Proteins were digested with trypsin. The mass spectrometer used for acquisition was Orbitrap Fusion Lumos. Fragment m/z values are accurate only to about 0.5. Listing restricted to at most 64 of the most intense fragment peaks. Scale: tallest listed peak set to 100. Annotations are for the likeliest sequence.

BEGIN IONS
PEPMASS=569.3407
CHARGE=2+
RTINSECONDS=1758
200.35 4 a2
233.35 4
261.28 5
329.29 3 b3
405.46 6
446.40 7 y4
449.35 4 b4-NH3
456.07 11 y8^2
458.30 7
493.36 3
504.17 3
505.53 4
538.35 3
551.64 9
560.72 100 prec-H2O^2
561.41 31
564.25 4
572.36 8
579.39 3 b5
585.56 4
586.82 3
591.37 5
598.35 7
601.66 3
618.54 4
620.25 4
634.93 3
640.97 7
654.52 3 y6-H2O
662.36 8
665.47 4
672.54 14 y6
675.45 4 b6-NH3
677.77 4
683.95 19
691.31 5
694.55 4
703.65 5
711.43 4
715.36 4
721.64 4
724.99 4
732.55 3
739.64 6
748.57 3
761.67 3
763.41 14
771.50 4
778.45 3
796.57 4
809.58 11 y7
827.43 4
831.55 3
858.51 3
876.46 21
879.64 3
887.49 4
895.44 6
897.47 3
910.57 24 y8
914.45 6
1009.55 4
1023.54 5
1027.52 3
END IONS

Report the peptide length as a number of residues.
Its length is 10 residues.

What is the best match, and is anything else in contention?
QVTHLLSLAR
Estimated probability: 98%
Runners-up: nothing close

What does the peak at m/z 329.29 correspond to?
m/z 329.29 is labelled b3, which refers to the first 3 residues (QVT), charge 1+.

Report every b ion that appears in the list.
b3 and b5.